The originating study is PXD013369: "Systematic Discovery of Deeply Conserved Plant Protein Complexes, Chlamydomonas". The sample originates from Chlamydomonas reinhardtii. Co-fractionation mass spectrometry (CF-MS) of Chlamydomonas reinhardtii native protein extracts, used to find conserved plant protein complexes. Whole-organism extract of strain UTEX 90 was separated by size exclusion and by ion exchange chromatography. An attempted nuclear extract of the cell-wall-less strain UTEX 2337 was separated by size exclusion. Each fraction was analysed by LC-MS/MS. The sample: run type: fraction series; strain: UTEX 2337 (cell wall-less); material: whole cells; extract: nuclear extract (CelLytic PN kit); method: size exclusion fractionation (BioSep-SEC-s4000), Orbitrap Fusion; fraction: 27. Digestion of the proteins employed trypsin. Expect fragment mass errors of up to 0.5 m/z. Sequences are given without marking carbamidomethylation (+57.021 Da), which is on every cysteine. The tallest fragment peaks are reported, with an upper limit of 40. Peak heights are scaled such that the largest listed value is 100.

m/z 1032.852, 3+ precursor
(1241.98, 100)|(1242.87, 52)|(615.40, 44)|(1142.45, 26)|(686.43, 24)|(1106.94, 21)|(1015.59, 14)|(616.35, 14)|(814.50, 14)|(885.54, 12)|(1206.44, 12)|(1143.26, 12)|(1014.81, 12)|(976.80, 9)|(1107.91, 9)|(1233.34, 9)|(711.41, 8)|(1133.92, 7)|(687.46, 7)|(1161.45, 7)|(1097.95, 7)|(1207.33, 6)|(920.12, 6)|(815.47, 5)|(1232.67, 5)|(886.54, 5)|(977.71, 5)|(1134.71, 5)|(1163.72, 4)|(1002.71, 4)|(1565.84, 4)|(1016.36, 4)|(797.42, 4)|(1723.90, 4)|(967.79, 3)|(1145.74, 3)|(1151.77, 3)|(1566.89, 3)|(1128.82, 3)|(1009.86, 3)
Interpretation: DVQELLASWSDHIASADLLFAQAPASNAR [fairly confident, 90%]
Molecular formula: C136H210N38O45
Monoisotopic mass: 3095.5312 Da
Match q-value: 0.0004
Protein: VLRF1 domain-containing protein (CHLRE_07g325715v5, A0A2K3DJD0)
Protein positions: 316-344
Taxon: Chlamydomonas reinhardtii
Measured neutral mass: 3095.534 Da
Stretches of unproven order: D1-A14, S15-A16, L19-F20, P24-R29
Annotated peaks: 1241.98 [b23(2+)] | 615.40 [y6] | 1142.45 [b21(2+)] | 686.43 [y7] | 1106.94 [b20(2+)] | 1015.59 [y10-17] | 616.35 [y6 13C] | 814.50 [y8] | 885.54 [y9] | 1206.44 [b22(2+)] | 976.80 [b18(2+)] | 920.12 [b17(2+)] | 815.47 [y8 13C] | 1232.67 [b23-18(2+)] | 886.54 [y9 13C] | 1565.84 [b14] | 797.42 [y8-17] | 1723.90 [b16] | 1145.74 [y11] | 1566.89 [b14 13C]